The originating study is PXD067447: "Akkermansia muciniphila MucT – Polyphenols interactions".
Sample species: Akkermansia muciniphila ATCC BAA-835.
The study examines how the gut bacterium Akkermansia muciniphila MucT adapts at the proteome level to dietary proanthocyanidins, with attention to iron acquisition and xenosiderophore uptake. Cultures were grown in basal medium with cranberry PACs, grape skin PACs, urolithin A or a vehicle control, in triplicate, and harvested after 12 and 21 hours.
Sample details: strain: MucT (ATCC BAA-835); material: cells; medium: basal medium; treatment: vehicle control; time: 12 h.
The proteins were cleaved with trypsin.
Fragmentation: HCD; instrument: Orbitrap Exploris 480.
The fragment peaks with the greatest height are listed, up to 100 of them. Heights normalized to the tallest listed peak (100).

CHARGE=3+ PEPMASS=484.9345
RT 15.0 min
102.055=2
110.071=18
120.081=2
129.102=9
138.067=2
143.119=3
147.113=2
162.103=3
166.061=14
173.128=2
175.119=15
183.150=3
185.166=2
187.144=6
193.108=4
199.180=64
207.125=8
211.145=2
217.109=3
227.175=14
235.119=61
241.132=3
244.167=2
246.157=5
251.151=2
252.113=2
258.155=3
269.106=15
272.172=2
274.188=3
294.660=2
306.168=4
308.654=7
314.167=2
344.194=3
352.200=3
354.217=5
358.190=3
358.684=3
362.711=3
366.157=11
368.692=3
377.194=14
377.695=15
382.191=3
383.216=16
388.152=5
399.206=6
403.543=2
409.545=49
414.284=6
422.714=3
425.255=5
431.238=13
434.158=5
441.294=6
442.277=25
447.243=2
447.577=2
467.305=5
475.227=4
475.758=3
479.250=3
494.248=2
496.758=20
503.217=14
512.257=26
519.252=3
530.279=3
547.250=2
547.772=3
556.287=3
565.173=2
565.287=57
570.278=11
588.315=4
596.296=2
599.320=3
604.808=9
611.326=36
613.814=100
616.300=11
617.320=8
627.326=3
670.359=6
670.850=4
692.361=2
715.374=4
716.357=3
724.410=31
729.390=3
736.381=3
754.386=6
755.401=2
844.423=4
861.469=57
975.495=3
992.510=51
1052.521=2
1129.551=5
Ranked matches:
* ILPHMHLVEHAR [99%]
Molecular formula: C65H105N21O15S; Calculated monoisotopic mass: 1451.7820 Da; Explained intensity: 74%; Backbone bonds with an ion: 11 of 11; Measured neutral mass: 1451.782 Da; Residues the ladder does not order: none
Interpreted peaks: 102.055 = Imm-E, 110.071 = Imm-H, 175.119 = y1, 183.150 = int LP-CO, 199.180 = a2, 207.125 = int PH-CO, 211.145 = int LP, 227.175 = b2, 235.119 = int PH, 246.157 = y2, 251.151 = int HL, 269.106 = int HM, 306.168 = y5++, 362.711 = y6++, 366.157 = int PHM, 377.194 = y9+++, 382.191 = int MHL, 383.216 = y3, 409.545 = y10+++, 431.238 = y7++, 447.243 = y11+++, 447.577 = y11+++ 13C, 494.248 = y4-H2O, 496.758 = y8++, 503.217 = int PHMH, 512.257 = y4, 519.252 = int HMHL, 556.287 = y9-H2O++, 565.287 = y9++, 604.808 = y10-H2O++, 611.326 = y5, 613.814 = y10++, 616.300 = int PHMHL, 670.359 = y11++, 715.374 = int PHMHLV, 724.410 = y6, 729.390 = b6, 861.469 = y7, 992.510 = y8